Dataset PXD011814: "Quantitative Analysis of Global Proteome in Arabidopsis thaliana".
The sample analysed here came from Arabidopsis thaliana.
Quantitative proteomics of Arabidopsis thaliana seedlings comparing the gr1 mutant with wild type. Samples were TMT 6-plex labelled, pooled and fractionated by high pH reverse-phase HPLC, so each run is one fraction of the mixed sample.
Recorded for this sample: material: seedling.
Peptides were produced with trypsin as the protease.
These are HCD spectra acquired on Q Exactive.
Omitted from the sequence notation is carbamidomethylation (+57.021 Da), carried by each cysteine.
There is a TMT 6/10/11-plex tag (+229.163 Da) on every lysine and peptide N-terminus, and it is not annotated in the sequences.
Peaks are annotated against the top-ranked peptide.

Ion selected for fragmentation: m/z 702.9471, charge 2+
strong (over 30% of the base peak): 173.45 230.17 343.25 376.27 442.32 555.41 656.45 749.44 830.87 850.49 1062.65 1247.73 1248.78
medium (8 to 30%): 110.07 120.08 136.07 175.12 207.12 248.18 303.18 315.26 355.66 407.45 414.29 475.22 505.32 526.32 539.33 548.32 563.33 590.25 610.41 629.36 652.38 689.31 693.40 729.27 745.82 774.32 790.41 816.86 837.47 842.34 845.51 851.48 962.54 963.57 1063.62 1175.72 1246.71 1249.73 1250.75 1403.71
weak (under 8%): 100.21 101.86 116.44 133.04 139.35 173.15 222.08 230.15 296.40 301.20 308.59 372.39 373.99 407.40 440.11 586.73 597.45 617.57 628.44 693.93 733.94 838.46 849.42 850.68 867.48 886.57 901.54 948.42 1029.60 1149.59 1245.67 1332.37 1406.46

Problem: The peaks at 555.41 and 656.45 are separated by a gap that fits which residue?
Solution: The peaks are 101.04 apart, matching threonine (T) with residue mass 101.05.

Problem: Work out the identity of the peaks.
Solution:
mz,ion
120.08,immonium F
230.17,cleaved tag
315.26,a1
343.25,b1
376.27,y1
442.32,b2
505.32,y2
555.41,b3
652.38,y3
656.45,b4
693.93,parent-H2O²⁺
749.44,y4
850.49,y5
963.57,y6
1029.60,b7
1062.65,y7

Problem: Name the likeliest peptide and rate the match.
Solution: LVLTPFEK (prob. 99%)

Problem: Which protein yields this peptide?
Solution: GTPase LSG1-1 (LSG1-1, Q9SHS8), residues 146 to 153 (shared; other genes: 6).

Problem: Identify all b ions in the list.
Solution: b1, b2, b3, b4 and b7.

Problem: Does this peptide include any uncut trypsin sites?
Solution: Missed cleavages: none.

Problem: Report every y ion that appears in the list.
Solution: y1, y2, y3, y4, y5, y6 and y7.